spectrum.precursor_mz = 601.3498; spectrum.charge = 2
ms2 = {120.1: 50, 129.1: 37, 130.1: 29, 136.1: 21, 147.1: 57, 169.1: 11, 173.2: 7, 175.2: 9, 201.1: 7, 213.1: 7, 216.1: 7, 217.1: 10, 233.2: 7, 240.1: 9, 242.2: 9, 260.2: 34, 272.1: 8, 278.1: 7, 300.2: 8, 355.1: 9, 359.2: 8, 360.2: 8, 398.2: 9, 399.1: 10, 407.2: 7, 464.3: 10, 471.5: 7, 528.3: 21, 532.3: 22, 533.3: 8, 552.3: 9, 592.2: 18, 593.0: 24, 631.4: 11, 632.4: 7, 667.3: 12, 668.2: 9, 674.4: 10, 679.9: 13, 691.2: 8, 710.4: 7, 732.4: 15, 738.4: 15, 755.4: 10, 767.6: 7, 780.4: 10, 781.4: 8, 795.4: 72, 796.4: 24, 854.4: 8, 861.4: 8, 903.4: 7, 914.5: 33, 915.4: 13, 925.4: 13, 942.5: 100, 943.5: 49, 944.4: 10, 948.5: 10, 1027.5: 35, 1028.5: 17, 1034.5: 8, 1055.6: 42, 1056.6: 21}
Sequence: RLEEPLGFIK (99%)
Chemical formula: C56H92N14O15; Calculated monoisotopic mass: 1200.6867 Da; Precursor error: -1.3 ppm; Cleavages seen: 6 of 9; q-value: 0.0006; Protein: Synaptophysin-like protein 2 (SYPL2, Q5VXT5); Protein positions: 30-39; Taxon: Homo sapiens; Precursor neutral mass: 1200.685 Da; Stretches of unproven order: R1-E3, P5-L6
Peak annotations: 120.1 F immonium | 129.1 a1 | 147.1 y1 | 242.2 a2 or y2-H2O | 260.2 y2 | 399.1 b3 | 407.2 y3 | 464.3 y4 | 528.3 b4 | 592.2 parent-H2O++ | 674.4 y6 | 710.4 a6 | 738.4 b6 | 767.6 a7 | 795.4 b7 | 796.4 b7 isotope | 914.5 a8 or y8-H2O | 925.4 b8-NH3 | 942.5 b8 | 943.5 b8 isotope | 1027.5 a9 or y9-H2O | 1055.6 b9 | 1056.6 b9 isotope

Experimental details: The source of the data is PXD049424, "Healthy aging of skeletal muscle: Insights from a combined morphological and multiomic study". organism=Homo sapiens. Sample details: material: skeletal muscle biopsy; clinical group: healthy (no neuromuscular disorder); extract: whole tissue protein lysate, tryptic digest. The proteins were cleaved with trypsin. MS2 spectra: HCD, acquired on Orbitrap Fusion Lumos. Fragment masses are of low resolution, good to about 0.5 m/z.